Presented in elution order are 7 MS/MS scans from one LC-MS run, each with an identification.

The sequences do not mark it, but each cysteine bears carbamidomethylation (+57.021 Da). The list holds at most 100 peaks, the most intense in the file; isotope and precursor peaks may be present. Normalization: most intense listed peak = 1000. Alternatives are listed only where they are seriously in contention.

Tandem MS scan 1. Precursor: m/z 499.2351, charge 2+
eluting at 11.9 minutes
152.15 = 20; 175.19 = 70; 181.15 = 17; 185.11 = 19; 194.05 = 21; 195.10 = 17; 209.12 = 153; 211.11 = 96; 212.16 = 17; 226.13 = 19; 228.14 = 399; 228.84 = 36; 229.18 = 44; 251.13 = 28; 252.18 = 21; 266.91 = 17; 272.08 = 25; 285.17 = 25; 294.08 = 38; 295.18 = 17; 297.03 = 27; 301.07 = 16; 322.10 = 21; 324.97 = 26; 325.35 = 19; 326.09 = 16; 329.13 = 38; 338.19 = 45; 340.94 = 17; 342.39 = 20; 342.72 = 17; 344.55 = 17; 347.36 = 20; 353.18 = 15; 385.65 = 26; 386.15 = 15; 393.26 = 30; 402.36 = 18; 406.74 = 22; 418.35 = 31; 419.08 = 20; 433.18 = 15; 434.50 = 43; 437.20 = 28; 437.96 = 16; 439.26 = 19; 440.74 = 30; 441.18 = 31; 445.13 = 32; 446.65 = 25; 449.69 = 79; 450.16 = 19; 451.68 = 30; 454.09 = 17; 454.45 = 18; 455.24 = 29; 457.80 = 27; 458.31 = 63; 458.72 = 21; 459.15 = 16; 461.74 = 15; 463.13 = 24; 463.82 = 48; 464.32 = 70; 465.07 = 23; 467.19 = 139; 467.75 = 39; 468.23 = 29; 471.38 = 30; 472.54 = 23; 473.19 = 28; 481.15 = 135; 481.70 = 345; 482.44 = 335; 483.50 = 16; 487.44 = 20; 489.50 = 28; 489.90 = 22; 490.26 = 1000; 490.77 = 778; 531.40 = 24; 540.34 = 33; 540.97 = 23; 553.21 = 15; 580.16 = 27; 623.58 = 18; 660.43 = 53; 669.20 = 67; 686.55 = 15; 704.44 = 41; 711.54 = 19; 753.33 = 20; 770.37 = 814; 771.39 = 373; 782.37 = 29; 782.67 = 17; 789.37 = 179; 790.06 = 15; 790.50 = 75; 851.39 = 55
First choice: VQTEM(ox)VM(ox)K
Conf.: firm
Annotation: 211.11 b2-NH3 | 228.14 b2 | 294.08 y2 | 329.13 b3 | 393.26 y3 | 441.18 b4-NH3 | 458.31 b4 | 490.26 precursor-H2O²⁺ | 540.34 y4 | 704.44 b6 | 753.33 y6-NH3 | 770.37 y6 | 771.39 y6 iso1 | 851.39 b7

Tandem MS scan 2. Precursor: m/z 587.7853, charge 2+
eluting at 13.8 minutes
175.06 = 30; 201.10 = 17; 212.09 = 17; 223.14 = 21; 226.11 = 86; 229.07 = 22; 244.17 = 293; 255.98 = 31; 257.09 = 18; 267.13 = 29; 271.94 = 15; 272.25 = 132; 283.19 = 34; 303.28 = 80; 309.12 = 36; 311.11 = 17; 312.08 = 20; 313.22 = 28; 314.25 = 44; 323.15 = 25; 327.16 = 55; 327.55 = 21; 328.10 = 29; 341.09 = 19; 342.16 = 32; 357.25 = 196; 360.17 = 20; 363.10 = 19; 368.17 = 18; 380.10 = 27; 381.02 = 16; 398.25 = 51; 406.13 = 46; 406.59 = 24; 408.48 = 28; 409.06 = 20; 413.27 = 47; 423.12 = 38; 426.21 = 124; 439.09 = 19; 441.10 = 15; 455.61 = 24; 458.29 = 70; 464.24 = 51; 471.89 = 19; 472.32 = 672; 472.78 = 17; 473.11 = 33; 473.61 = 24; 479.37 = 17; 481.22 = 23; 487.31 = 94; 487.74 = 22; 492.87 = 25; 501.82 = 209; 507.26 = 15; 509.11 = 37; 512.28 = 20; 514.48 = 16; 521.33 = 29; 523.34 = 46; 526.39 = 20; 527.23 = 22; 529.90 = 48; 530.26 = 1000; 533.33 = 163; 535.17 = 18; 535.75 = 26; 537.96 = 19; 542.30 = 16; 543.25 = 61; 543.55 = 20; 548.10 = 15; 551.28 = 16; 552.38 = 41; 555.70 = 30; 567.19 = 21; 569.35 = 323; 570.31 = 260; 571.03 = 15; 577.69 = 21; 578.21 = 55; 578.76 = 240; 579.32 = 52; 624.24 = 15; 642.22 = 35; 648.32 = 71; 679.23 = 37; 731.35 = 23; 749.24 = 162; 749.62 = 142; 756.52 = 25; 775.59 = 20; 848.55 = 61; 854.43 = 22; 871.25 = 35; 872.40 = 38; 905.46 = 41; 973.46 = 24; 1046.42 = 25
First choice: DGPGVTDTERK
Conf.: firm
Annotation: 303.28 y2 | 309.12 b4-H2O | 327.16 b4 | 398.25 a5 | 426.21 b5 | 501.82 y9²⁺ | 527.23 b6 | 530.26 y10²⁺ | 533.33 y4 | 578.76 precursor-H2O²⁺ | 642.22 b7 | 648.32 y5 | 731.35 y6-H2O | 749.24 y6 | 848.55 y7 | 854.43 b9-H2O | 872.40 b9 | 905.46 y8

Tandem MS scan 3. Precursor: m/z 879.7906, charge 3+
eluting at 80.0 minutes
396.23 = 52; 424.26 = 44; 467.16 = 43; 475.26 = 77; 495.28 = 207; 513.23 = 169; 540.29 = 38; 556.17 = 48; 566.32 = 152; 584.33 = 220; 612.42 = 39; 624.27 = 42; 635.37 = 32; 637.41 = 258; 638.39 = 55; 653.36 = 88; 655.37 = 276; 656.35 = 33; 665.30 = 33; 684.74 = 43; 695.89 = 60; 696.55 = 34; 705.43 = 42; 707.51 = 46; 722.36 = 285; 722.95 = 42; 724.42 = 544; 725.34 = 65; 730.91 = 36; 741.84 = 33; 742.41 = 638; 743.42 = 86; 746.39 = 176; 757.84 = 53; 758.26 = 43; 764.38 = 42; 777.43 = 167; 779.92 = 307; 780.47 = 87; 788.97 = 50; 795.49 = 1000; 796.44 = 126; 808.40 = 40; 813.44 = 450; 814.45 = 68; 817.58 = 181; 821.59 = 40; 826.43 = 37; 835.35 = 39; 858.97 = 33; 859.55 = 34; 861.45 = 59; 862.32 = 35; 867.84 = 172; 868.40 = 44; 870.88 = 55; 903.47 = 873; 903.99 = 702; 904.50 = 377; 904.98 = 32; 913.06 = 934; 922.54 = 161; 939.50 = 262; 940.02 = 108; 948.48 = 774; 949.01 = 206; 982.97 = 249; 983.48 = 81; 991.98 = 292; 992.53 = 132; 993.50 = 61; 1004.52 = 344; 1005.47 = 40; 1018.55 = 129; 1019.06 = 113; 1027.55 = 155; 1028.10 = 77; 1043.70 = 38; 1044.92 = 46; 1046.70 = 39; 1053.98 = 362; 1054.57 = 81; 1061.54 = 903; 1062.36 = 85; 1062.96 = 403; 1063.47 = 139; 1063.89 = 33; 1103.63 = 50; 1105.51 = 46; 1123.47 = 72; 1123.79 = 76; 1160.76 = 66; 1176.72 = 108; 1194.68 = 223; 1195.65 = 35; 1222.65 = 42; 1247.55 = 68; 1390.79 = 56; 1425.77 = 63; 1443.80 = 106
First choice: GVVASVAASAPAAAAPVSVGTPTTEEQAK
Conf.: firm
Annotation: 396.23 b5-H2O | 475.26 y4 | 495.28 b6-H2O | 513.23 b6 | 566.32 b7-H2O | 584.33 b7 | 624.27 y12²⁺ | 637.41 b8-H2O or b16-H2O²⁺ | 655.37 b8 | 656.35 b8 iso1 | 695.89 b17²⁺ | 705.43 y6 | 722.36 y14²⁺ | 724.42 b9-H2O | 725.34 b9-H2O iso1 | 742.41 b9 | 743.42 b9 iso1 | 757.84 y15²⁺ | 779.92 b19-H2O²⁺ | 788.97 b19²⁺ | 795.49 b10-H2O | 796.44 b10-H2O iso1 | 813.44 b10 | 814.45 b10 iso1 | 817.58 b20²⁺ | 867.84 b21²⁺ | 903.47 y8 | 903.99 y19-H2O²⁺ | 913.06 y19²⁺ | 939.50 y20-H2O²⁺ | 948.48 y20²⁺ | 982.97 y21-H2O²⁺ | 991.98 y21²⁺ | 1004.52 y9 | 1005.47 y9 iso1 | 1018.55 y22-H2O²⁺ | 1027.55 y22²⁺ | 1061.54 y10 | 1062.36 y10 iso1 | 1062.96 y23²⁺ | 1194.68 b15 | 1195.65 b15 iso1 | 1247.55 y12 | 1390.79 b17 | 1425.77 y14-H2O | 1443.80 y14

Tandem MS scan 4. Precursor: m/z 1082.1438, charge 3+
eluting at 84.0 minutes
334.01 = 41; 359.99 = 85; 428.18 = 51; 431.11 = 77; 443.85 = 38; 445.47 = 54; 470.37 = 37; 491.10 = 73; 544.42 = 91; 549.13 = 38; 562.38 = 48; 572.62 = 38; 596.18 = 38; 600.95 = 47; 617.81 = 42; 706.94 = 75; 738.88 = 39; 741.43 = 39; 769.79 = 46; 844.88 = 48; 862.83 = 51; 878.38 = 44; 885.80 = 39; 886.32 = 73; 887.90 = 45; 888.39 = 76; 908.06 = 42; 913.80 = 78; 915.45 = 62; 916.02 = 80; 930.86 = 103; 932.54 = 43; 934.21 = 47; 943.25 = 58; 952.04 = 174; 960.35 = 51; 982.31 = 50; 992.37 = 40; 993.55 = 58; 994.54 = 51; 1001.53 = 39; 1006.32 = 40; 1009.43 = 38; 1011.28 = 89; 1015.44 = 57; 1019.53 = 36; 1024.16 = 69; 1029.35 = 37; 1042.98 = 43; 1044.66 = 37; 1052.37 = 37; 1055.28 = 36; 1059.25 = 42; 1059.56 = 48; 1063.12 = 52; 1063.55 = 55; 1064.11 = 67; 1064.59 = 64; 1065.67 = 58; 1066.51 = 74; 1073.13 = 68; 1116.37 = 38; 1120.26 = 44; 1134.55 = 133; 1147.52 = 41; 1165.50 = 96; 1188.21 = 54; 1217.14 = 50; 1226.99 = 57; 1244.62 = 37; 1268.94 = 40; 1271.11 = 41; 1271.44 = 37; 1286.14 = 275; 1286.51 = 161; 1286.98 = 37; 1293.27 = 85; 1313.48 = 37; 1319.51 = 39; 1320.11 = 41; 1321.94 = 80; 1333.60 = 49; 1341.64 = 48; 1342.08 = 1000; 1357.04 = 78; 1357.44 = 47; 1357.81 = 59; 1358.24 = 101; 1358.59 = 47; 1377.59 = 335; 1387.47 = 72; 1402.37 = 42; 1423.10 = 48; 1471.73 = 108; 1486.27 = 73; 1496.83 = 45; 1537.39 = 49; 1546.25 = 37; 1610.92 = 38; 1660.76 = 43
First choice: LYTLAPQQIVSCDHTDMGCNGGNTETAYK
Conf.: good
Annotation: 359.99 b3-H2O | 544.42 b5-H2O | 562.38 b5 | 878.38 y16²⁺ | 915.45 b8 | 1059.56 y19²⁺ | 1165.50 y21²⁺ | 1271.44 y12 | 1293.27 y23²⁺ | 1342.08 y24²⁺ | 1377.59 y25²⁺ | 1471.73 b13-H2O

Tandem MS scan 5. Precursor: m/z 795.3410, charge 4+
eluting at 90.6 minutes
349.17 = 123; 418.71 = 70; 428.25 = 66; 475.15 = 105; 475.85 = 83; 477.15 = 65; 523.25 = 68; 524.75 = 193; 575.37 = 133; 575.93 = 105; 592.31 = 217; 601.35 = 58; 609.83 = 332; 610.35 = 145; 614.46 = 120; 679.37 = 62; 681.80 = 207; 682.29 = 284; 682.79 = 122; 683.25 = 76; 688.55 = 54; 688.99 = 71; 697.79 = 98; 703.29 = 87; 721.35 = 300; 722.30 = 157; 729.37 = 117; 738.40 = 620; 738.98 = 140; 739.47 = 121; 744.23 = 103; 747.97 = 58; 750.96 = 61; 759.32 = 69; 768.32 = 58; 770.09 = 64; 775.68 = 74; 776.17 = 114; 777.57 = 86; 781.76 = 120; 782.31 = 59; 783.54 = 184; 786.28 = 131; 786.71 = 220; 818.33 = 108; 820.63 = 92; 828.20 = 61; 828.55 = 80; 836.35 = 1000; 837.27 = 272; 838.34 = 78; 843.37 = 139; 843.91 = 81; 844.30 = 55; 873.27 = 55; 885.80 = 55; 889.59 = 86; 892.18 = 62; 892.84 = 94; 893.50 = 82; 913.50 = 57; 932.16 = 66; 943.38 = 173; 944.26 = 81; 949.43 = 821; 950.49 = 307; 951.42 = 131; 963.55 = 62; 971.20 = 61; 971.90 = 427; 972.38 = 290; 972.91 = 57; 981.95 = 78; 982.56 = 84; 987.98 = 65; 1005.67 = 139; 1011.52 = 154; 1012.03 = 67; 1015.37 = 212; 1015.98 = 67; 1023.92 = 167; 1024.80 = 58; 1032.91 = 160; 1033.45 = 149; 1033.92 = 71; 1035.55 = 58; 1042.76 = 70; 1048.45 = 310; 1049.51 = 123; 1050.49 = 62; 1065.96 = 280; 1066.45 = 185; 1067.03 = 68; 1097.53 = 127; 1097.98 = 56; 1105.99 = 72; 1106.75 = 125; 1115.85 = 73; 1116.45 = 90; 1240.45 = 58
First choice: AGACSTCAGIVTSGTVDQSDGSFLDEDQMAK
Conf.: firm
Annotation: 349.17 y3 | 592.31 y5 | 697.79 b15²⁺ | 703.29 y6-H2O | 721.35 y6 | 722.30 y6 iso1 | 738.40 b16-H2O²⁺ | 818.33 b9-H2O or y7-H2O | 836.35 y7 or b9 | 843.37 y15²⁺ | 892.84 y16²⁺ | 943.38 y17²⁺ | 949.43 y8 or b10 | 971.90 y18²⁺ | 1015.37 y19²⁺ | 1032.91 b22-H2O²⁺ | 1048.45 b11 | 1049.51 b11 iso1 | 1065.96 y20²⁺

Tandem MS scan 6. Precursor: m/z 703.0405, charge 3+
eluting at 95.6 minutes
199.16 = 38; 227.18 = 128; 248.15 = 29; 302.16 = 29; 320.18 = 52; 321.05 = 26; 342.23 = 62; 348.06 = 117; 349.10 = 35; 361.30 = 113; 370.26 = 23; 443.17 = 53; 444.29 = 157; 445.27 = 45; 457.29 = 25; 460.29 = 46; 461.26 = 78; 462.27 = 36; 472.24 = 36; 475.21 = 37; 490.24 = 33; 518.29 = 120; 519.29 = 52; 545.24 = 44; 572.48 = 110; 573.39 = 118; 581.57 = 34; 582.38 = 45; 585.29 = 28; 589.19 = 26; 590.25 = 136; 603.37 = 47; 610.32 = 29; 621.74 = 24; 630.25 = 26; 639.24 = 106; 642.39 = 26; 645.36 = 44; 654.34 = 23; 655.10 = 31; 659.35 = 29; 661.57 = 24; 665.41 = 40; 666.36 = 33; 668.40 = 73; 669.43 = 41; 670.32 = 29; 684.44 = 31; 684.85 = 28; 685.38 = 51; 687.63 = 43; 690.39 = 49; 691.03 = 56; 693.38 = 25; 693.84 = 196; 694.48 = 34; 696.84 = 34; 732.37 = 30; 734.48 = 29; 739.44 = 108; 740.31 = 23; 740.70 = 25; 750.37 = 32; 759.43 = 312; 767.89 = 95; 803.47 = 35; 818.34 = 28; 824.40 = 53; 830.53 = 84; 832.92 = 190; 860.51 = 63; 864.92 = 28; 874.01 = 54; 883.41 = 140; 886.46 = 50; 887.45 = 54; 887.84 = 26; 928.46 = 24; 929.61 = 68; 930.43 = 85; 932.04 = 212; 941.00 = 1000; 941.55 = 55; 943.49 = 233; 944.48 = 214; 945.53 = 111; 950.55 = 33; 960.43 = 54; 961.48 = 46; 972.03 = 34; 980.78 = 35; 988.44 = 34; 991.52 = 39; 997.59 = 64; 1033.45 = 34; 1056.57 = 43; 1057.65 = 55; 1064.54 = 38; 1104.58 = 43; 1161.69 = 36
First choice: LLDTFIDKSEDQELVLTK
Conf.: firm
Annotation: 199.16 a2 | 227.18 b2 | 248.15 y2 | 342.23 b3 | 361.30 y3 | 443.17 b4 | 460.29 y4 | 572.48 y10-H2O²⁺ | 573.39 y5 | 590.25 b5 | 639.24 b11²⁺ | 645.36 y11²⁺ | 684.44 y6-H2O | 693.84 y12-H2O²⁺ | 759.43 y13²⁺ | 767.89 b13²⁺ | 818.34 b7 | 830.53 y7 | 832.92 y14²⁺ | 883.41 y15²⁺ | 930.43 b16²⁺ | 932.04 y16-H2O²⁺ | 941.00 y16²⁺ | 945.53 y8 | 1161.69 y10

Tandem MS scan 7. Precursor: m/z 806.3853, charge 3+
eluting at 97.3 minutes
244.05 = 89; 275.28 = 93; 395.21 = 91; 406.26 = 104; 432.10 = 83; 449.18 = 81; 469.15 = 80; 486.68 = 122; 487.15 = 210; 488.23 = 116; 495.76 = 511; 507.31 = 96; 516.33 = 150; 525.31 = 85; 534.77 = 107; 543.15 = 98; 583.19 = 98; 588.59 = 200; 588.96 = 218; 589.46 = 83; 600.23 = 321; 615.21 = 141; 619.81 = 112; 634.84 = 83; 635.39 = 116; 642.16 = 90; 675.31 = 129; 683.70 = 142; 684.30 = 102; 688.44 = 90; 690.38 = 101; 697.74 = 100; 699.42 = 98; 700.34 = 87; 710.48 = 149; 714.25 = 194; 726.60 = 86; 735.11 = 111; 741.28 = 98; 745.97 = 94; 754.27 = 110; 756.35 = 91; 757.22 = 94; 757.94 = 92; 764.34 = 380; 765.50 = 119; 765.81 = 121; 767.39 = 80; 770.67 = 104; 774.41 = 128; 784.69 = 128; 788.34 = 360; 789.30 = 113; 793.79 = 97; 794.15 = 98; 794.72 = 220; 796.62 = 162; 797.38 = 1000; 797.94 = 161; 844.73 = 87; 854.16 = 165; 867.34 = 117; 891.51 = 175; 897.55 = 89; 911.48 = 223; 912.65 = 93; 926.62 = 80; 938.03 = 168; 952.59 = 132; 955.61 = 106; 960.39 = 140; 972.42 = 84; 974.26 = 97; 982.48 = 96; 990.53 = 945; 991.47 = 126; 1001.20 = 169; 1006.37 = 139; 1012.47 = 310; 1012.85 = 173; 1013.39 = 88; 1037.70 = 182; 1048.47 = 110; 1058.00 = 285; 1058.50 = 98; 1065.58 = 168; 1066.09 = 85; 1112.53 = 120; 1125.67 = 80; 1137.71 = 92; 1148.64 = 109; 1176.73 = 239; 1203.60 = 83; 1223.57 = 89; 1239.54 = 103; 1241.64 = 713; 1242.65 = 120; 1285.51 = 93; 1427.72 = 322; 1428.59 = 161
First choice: LAAELEEEQVEWPEGTVTMQK
Conf.: firm
Annotation: 275.28 y2 | 406.26 y3 | 495.76 y9²⁺ | 507.31 y4 | 588.96 y10²⁺ | 690.38 y6-NH3 | 756.35 b7 | 764.34 y7 | 765.50 y7 iso1 | 960.39 y16²⁺ | 990.53 y9 | 991.47 y9 iso1 | 1112.53 b10 | 1241.64 b11 | 1242.65 b11 iso1 | 1427.72 b12 | 1428.59 b12 iso1

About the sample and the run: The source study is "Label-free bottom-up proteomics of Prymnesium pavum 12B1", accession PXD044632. The sample was taken from Prymnesium parvum. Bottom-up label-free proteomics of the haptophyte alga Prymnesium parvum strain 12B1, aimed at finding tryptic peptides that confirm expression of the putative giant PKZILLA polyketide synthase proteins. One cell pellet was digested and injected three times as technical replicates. Lyophilized cells lysed in urea/SDS buffer, sonicated, reduced (DTT), alkylated (IAA), trypsin digested; nanoLC C18 (150 mm) 183-min gradient, Orbitrap Fusion positive mode, data-dependent HCD with ion-trap MS2. Cleavage enzyme: trypsin. Tandem mass spectra were obtained on Orbitrap Fusion by means of CID fragmentation. Fragment m/z values are accurate only to about 0.5.